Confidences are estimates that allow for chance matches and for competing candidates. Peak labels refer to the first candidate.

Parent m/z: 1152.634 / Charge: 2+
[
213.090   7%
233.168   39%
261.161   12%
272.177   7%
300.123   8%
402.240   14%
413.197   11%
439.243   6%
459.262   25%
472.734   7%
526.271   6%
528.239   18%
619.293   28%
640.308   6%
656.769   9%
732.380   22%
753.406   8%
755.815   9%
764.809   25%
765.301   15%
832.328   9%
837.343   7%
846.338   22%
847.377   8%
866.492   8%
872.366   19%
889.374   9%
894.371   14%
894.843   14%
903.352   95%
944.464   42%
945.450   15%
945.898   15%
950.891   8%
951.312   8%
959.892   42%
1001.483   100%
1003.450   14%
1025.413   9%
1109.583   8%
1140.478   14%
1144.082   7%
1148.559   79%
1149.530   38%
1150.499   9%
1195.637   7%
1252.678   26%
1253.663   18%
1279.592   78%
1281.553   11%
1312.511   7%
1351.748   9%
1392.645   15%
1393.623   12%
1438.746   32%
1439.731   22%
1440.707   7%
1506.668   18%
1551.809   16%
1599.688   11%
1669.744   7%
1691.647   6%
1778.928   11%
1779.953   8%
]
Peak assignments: 1195.637 -> y11, 1252.678 -> y12, 1351.748 -> y13, 1438.746 -> y14, 1551.809 -> y15, 526.271 -> b5, 640.308 -> b6, 753.406 -> b7, 866.492 -> b8, 1109.583 -> b11, 1144.082 -> p-NH3++
Call: SPPMINLISVGGQHQGVFGLPR
How sure: medium
Observed mass: 2303.253 Da

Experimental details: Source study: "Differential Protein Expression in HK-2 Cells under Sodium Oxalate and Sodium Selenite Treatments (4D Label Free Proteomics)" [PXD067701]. Biological source: Homo sapiens. Recorded for this sample: strain: HK-2; material: cells. Digestion protease: trypsin. The instrument was Q Exactive, and the fragmentation method was HCD.